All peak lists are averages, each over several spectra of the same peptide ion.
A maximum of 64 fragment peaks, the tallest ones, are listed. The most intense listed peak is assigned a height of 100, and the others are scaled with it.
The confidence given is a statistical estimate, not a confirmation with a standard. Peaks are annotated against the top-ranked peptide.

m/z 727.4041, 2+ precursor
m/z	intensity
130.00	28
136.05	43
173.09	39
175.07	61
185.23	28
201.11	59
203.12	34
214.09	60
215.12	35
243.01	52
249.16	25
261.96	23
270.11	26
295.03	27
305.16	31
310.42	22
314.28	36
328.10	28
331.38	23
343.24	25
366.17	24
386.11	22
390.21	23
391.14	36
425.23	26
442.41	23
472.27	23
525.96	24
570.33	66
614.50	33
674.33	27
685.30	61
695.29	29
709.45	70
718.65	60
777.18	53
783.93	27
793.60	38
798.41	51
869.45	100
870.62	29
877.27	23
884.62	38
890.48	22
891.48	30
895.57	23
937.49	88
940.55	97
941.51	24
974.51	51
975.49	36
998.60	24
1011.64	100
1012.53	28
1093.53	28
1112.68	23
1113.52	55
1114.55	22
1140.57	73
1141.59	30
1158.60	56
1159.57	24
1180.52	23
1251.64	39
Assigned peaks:
ion	m/z
a2	173.09
y1	175.07
b2	201.11
y2-H2O	270.11
b3	314.28
y7++	343.24
b4-H2O or y4-NH3	425.23
y4	442.41
y6	570.33
y7	685.30
p-H2O++	718.65
y8	798.41
y9	869.45
y9 M+1	870.62
y10	940.55
b10	941.51
y11	1011.64
b11	1012.53
y12	1140.57
y12 M+1	1141.59
Leading candidate: SLIEAAAIDGAGPIR [high, 99%]
Modified residues: none; Monoisotopic mass: 1452.7936 Da; Share of listed intensity explained: 40%; Cleavages seen: 11 of 14; Protein match: sn-glycerol-3-phosphate transport system permease protein UgpA (ugpA, P10905); Position in protein: 187-201; Residues the ladder does not order: S1-L2, G12-I14

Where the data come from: Sample from Escherichia coli. Fragmented using HCD. Expect fragment mass errors of up to 0.5 m/z.